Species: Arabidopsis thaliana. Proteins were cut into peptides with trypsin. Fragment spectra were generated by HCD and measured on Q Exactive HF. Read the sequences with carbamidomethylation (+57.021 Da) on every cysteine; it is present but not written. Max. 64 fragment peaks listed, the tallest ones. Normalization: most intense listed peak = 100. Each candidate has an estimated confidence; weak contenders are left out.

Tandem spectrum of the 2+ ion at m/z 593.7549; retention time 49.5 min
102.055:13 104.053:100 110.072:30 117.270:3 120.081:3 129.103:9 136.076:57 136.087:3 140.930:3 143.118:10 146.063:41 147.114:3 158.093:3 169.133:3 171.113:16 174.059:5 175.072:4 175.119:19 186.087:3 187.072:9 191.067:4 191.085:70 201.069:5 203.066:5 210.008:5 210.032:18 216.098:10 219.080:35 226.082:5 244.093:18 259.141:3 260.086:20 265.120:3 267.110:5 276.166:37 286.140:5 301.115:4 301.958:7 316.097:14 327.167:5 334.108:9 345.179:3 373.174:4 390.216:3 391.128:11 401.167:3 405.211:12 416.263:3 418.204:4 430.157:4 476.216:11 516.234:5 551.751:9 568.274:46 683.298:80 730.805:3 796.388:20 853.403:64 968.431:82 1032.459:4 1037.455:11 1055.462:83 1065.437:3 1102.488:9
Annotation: 175.119 = y1; 276.166 = y2; 405.211 = y3; 568.274 = y4; 683.298 = y5; 796.388 = y6; 853.403 = y7; 968.431 = y8; 1055.462 = y9; 219.080 = b2; 334.108 = b3; 391.128 = b4; 158.093 = y1-17; 259.141 = y2-17; 418.204 = y7-18^2; 1037.455 = y9-18; 201.069 = b2-18; 316.097 = b3-18; 191.085 = a2; 143.118 = int GL-28; 171.113 = int GL; 175.072 = int SD-28; 203.066 = int SD; 260.086 = int SDG; 286.140 = int DGL; 373.174 = int SDGL; 401.167 = int DGLD; 102.055 = imm E; 104.053 = imm M; 136.076 = imm Y
Leading candidate: MSDGLDYETR
Confidence: very high, 99%
Mods: none | Theoretical neutral mass: 1185.4972 Da | Error: -1.6 ppm | Matched intensity: 77% | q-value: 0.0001 | Measured neutral mass: 1185.495 Da | Residues the ladder does not order: none